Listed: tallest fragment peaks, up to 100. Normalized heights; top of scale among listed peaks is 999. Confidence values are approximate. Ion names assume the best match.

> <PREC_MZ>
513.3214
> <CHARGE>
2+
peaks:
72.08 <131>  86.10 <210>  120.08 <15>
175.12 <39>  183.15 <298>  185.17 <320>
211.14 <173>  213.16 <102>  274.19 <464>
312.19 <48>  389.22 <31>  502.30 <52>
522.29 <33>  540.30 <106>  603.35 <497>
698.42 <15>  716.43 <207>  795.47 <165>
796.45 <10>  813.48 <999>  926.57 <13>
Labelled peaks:
| m/z | ion |
|---|---|
| 813.48 | y7 |
| 603.35 | y5 |
| 274.19 | y2 |
| 185.17 | a2 |
| 183.15 | internal-LP-CO |
| 86.10 | imm(L/I) |
| 716.43 | y6 |
| 211.14 | internal-LP |
| 795.47 | y7-H2O |
| 72.08 | imm(V) |
| 540.30 | internal-PLTLD |
| 213.16 | b2 |
| 502.30 | y4 |
| 312.19 | internal-PLT |
| 175.12 | y1 |
| 389.22 | y3 |
| 698.42 | y6-H2O |
| 926.57 | y8 |
| 796.45 | y7-NH3 |
Top hit: VLPLTLDVR [very strong]
Mods: none
Formula: C47H84N12O13
Precursor mass error: +0.2 ppm
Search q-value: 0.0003

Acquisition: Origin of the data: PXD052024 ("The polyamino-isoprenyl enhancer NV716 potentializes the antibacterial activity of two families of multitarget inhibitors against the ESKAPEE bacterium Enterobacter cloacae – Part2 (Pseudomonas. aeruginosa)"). The material is from Pseudomonas aeruginosa BWHPSA046. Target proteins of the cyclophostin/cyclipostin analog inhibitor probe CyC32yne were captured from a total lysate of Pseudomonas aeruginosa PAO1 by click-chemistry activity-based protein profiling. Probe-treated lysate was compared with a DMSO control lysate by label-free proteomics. Lysate (1 mg/mL) incubated with CyC32yne 200 µM or DMSO overnight; click reaction with desthiobiotin-PEG3-azide; acetone precipitation; streptavidin enrichment; in-gel trypsin digestion; nanoLC-MS/MS on Q Exactive Plus (HCD). Digestion: trypsin. Data were collected on Q Exactive Plus. The software merged each recognised isotope cluster into one peak at charge 1.